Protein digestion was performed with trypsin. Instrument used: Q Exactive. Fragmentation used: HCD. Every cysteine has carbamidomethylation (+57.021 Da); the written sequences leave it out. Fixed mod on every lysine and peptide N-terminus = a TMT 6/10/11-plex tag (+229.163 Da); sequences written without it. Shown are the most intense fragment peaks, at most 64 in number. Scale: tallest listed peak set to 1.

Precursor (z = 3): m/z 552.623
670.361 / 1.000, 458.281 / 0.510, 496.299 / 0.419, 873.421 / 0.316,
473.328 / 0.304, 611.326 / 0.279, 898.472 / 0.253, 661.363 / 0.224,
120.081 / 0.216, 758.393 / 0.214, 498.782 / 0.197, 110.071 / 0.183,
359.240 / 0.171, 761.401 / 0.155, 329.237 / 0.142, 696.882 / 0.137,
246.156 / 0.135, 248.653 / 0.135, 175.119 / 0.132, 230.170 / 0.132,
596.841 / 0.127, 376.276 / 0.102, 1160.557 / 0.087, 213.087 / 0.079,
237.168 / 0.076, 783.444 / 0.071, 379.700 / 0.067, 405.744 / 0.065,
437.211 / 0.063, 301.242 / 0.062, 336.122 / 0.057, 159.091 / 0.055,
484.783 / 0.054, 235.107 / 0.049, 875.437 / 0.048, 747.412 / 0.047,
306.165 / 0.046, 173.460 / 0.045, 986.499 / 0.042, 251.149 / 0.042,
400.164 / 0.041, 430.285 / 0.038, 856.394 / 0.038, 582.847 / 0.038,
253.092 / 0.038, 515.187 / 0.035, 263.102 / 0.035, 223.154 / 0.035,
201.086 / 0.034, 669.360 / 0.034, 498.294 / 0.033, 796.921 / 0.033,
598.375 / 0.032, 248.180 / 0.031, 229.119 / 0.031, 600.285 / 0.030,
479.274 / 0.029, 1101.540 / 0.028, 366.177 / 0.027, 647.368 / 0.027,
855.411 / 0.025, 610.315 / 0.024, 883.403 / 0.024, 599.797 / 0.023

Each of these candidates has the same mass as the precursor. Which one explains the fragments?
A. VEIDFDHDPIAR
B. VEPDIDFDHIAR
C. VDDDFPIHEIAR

Best fit: B

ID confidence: firm, 99%
Identified fragments: 110.071 = H immonium | 120.081 = F immonium | 175.119 = y1 | 213.087 = internal PD | 223.154 = internal HI-CO | 229.119 = internal DI | 230.170 = tag ion | 235.107 = internal DF-CO | 246.156 = y2 | 248.653 = y4++ | 251.149 = internal HI | 253.092 = internal DH | 263.102 = internal DF | 301.242 = a1 | 306.165 = y5++ | 329.237 = b1 | 359.240 = y3 | 366.177 = internal DHI | 379.700 = y6++ | 400.164 = internal FDH | 430.285 = a2 | 437.211 = y7++ | 458.281 = b2 | 479.274 = y4-NH3 | 496.299 = y4 | 515.187 = internal DFDH | 599.797 = y10++ | 611.326 = y5 | 670.361 = b4 | 758.393 = y6 | 783.444 = b5 | 855.411 = y7-H2O | 856.394 = y7-NH3 | 873.421 = y7 | 898.472 = b6 | 986.499 = y8 | 1101.540 = y9 | 1160.557 = b8